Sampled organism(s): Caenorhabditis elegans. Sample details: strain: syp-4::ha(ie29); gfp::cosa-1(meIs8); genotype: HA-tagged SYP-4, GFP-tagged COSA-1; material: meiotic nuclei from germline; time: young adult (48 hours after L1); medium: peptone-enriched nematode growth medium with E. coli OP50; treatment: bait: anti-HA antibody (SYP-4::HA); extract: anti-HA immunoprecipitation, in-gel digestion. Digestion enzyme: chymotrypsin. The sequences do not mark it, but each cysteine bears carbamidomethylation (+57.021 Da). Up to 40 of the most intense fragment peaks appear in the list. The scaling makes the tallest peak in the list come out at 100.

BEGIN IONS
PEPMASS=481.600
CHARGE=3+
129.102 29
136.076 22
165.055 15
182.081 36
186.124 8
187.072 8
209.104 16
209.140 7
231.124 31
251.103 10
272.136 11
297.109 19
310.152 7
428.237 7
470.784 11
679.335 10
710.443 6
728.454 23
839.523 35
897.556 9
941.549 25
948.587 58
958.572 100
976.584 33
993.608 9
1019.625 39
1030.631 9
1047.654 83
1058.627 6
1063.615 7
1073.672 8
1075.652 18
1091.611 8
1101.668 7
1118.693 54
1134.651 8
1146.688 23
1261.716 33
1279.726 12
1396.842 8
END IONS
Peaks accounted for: imm Y 136.076 | y1 182.081 | b2 272.136 | y2 297.109 | b3 428.237 | b7 839.523 | a8 948.587 | b8-18 958.572 | b8 976.584 | a9 1047.654 | b9-17 1058.627 | b9 1075.652 | a10 1118.693 | b10 1146.688 | b11 1261.716
Sequence: RDRILGKHVADY
Posterior probability: 0.99
Also possible: none in contention
Modifications: none | Elemental formula: C63H103N21O18 | Theoretical neutral mass: 1441.7790 Da | Share of listed intensity explained: 62% | Bond coverage: 7 of 11 | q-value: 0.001 | Taxon: Caenorhabditis elegans | Observed mass: 1441.778 Da | Stretches of unproven order: R1-D2, I4-K7